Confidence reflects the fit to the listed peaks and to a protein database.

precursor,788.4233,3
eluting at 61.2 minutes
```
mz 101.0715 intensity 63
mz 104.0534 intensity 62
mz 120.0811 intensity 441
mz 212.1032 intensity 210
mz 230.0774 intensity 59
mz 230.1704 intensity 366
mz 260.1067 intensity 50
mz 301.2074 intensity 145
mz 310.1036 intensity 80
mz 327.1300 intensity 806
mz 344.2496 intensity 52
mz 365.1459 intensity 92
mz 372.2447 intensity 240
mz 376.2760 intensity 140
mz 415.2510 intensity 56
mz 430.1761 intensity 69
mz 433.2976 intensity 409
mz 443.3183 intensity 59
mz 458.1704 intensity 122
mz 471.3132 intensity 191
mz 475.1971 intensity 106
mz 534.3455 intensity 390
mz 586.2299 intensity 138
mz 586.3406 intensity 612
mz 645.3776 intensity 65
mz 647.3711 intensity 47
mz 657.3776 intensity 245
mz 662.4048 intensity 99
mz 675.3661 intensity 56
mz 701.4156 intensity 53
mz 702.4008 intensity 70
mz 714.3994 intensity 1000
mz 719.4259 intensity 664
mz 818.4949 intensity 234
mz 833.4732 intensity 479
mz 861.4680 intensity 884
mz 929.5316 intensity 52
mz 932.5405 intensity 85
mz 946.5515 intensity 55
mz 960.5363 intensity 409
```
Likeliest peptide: [+229.1629]-AAVDAGFVPNDMQVGQTGK[+229.1629]
How sure: 99%
Modifications: a TMT 6/10/11-plex tag on the N-terminus and a TMT 6/10/11-plex tag on K19; Formula: C97[13C]8H169N25[15N]2O32S; Calculated monoisotopic mass: 2362.2357 Da; Mass error: +5.2 ppm; Intensity explained: 95%; From protein: Electron transfer flavoprotein subunit alpha, mitochondrial (Etfa, Q99LC5); Position in protein: 250-268; Species: Mus musculus; Observed mass: 2362.248 Da; Stretches of unproven order: P9-M12
Peak annotations: 376.2760 -> y1, 433.2976 -> y2, 534.3455 -> y3, 662.4048 -> y4, 719.4259 -> y5, 818.4949 -> y6, 946.5515 -> y7, 301.2074 -> b1, 372.2447 -> b2, 471.3132 -> b3, 586.3406 -> b4, 657.3776 -> b5, 714.3994 -> b6, 861.4680 -> b7, 960.5363 -> b8, 645.3776 -> y4-NH3, 701.4156 -> y5-H2O, 702.4008 -> y5-NH3, 929.5316 -> y7-NH3, 344.2496 -> a2, 443.3183 -> a3, 833.4732 -> a7, 932.5405 -> a8, 212.1032 -> internal PN, 230.0774 -> internal ND, 260.1067 -> internal MQ, 327.1300 -> internal PND, 458.1704 -> internal PNDM, 586.2299 -> internal PNDMQ, 101.0715 -> Imm-Q, 104.0534 -> Imm-M, 120.0811 -> Imm-F, 230.1704 -> tag ion

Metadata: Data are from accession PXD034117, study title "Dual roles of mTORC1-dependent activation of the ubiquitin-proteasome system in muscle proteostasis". The biological material was derived from Mus musculus. Sample conditions: material: skeletal muscle. The protease used was trypsin. Instrument: Q Exactive HF.